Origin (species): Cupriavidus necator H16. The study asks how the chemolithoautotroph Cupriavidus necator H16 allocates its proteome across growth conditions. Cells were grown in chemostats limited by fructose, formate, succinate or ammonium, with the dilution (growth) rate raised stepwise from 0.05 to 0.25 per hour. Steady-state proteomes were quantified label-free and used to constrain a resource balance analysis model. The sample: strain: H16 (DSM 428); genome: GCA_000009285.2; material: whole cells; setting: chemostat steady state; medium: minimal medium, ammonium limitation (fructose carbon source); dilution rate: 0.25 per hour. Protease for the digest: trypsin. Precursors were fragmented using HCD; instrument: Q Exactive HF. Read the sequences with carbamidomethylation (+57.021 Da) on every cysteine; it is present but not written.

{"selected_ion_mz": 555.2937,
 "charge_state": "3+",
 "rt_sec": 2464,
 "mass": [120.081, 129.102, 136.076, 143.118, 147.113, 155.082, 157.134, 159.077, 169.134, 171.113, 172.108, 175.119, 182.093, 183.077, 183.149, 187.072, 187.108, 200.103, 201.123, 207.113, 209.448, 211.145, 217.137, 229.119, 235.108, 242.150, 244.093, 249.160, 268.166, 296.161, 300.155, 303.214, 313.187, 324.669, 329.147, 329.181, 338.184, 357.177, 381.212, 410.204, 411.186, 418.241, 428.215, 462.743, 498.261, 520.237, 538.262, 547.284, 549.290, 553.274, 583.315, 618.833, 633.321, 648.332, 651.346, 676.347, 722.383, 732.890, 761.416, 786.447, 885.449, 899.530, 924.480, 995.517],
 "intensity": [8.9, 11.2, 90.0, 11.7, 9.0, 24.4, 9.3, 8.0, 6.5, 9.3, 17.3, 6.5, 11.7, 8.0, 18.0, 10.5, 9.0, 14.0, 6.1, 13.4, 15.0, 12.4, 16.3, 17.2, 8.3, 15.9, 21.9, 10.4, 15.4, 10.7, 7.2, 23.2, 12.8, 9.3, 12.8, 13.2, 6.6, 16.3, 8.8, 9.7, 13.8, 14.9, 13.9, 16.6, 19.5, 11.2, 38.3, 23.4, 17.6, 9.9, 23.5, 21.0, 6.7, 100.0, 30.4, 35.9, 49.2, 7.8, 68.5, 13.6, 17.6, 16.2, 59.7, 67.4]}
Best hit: QAIDAGIAYLTEDRK
How sure: near certain, 99%
Molecular formula: C72H118N20O25; Error: +0.9 ppm; Explained intensity: 81%; Backbone bonds with an ion: 12 of 14; Precursor neutral mass: 1662.859 Da
Marked peaks:
- 129.102: y_1-H2O
- 136.076: immonium Y
- 143.118: internal-GI-CO
- 147.113: y_1
- 159.077: internal-DA-CO
- 171.113: internal-GI
- 172.108: a_2
- 182.093: b_2-H2O
- 183.077: b_2-NH3
- 187.072: internal-DA
- 200.103: b_2
- 201.123: internal-ID-CO
- 207.113: internal-AY-CO
- 229.119: internal-ID
- 235.108: internal-AY
- 242.150: internal-AGI
- 244.093: internal-DAG
- 296.161: b_3-NH3
- 300.155: internal-AID
- 303.214: y_2
- 313.187: b_3
- 324.669: y_5++
- 357.177: internal-IDAG
- 381.212: y_6++
- 410.204: b_4-H2O
- 411.186: b_4-NH3
- 418.241: y_3
- 428.215: b_4
- 462.743: y_7++
- 498.261: y_8++
- 538.262: b_6-H2O
- 547.284: y_4
- 549.290: p-H2O+++
- 583.315: y_10++
- 618.833: y_11++
- 648.332: y_5
- 651.346: b_7-H2O
- 676.347: y_12++
- 722.383: b_8-H2O
- 732.890: y_13++
- 761.416: y_6
- 885.449: b_9-H2O
- 924.480: y_7
- 995.517: y_8